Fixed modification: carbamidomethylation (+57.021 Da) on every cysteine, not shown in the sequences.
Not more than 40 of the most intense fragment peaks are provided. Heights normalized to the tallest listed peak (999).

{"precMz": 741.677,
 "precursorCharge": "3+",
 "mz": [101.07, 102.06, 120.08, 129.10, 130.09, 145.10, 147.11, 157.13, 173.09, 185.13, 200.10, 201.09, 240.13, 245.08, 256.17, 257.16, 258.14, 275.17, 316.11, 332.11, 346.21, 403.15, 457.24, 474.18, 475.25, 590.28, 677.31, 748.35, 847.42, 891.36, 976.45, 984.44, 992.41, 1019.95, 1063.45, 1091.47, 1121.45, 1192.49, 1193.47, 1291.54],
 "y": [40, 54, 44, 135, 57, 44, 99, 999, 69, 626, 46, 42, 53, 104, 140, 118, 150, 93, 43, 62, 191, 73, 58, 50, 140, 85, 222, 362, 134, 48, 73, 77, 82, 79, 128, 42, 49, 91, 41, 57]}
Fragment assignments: a2 = 157.13; b2 = 185.13; y7 = 748.35; y6 = 677.31; y3 = 346.21; y2-NH3 = 258.14; y4 = 475.25; b3 = 256.17; y1-H2O = 129.10; y8 = 847.42; y2-H2O = 257.16; internal-DE = 245.08; y1 = 147.11; y2 = 275.17; y5 = 590.28; y18^2+ = 1019.95; y17^2+ = 984.44; y9 = 976.45; internal-ASDE = 403.15; internal-AT = 173.09; internal-SDE = 332.11; y4-H2O = 457.24; y1-NH3 = 130.09; Imm-E = 102.06; internal-AQ = 200.10; Imm-F = 120.08; internal-AT-CO = 145.10; internal-DEA = 316.11; internal-EA = 201.09; Imm-Q = 101.07
Assignment: ALATFDRDNQDEVASDEAQK
Reliability: 0.99
PTMs: none
Molecular formula: C91H143N27O38
Theoretical neutral mass: 2222.0087 Da
Explained intensity: 87%
From protein: Eukaryotic translation initiation factor 3 subunit M (NCU02813, Q7SEK1)
Precursor neutral mass: 2222.009 Da
Order taken from the database: A1-L2, T4-D11

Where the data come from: The analysed material came from Neurospora crassa. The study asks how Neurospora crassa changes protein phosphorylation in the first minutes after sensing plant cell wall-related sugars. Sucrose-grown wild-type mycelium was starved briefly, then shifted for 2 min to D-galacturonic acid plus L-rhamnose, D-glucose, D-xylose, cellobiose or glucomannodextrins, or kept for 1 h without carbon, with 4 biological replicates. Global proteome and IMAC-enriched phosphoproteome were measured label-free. Proteins were digested with trypsin. MS instrument: Q Exactive.